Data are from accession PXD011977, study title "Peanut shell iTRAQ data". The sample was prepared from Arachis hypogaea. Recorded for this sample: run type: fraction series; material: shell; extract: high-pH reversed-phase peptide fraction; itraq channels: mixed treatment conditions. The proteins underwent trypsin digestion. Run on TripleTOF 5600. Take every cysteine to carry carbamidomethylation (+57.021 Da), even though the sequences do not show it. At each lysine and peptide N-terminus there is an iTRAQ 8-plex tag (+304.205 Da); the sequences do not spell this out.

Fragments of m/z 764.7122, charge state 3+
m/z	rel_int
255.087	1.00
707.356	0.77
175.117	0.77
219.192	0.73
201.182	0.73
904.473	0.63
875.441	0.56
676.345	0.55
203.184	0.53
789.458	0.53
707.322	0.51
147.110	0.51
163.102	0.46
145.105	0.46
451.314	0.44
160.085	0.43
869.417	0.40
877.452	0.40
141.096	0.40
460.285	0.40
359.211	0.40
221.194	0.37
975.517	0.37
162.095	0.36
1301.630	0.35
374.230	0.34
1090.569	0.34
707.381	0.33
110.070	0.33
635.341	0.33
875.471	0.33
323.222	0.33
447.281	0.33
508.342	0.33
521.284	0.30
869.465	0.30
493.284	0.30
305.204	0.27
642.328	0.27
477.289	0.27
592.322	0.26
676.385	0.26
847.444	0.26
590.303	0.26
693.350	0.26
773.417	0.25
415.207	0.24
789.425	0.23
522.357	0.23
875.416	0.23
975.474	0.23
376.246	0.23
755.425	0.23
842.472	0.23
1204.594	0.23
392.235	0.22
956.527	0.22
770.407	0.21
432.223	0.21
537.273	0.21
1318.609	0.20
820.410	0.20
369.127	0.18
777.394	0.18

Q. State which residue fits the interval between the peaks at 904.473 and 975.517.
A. Gap of 71.044 observed, consistent with residue mass 71.037 for alanine (A).

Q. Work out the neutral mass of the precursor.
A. Neutral mass: 2291.115 Da; formula: (m/z − 1.00728) × 3.

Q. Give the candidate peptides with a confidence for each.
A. SEADPAVNNDADLSETAIR (confidence 99%)

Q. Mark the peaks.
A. [(175.117, "y1+"), (460.285, "y4+"), (493.284, "a2+"), (521.284, "b2+"), (592.322, "b3+"), (707.356, "b4+"), (789.458, "y7+"), (847.444, "a6+"), (875.441, "b6+"), (904.473, "y8+"), (975.517, "y9+"), (1204.594, "y11+"), (1318.609, "y12+")]

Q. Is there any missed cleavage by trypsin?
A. No.